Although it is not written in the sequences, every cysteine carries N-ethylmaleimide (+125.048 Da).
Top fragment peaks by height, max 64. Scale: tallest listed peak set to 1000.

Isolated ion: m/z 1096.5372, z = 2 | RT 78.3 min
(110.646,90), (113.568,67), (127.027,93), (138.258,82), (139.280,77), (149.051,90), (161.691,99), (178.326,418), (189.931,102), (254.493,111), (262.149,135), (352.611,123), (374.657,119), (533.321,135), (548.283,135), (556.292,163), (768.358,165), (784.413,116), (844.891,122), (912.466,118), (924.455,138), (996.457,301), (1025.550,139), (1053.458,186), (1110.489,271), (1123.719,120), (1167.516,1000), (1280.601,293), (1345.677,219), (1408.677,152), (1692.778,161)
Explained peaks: y2 = 262.149, y6 = 548.283, b5 = 556.292, y8 = 768.358, b7 = 784.413, b8 = 912.466, y10 = 996.457, b9 = 1025.550, y11 = 1053.458, y12 = 1110.489, y13 = 1167.516, y14 = 1280.601, y15 = 1408.677
Proposed sequence: ALELELDQIGGGPMGYGSAASR (highly likely, 90%)
Molecular formula: C93H150N26O33S; Calculated monoisotopic mass: 2191.0579 Da; Precursor error: +0.9 ppm; Intensity explained: 57%; Bond coverage: 10 of 21; Order taken from the database: A1-E5, L6-D7, P13-M14, G15-Y16, G17-A20, S21-R22

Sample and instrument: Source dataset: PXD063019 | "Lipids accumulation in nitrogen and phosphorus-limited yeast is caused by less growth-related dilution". Species in the dataset: Yarrowia lipolytica and Rhodotorula toruloides. The sample was digested using trypsin. MS/MS fragmentation: HCD.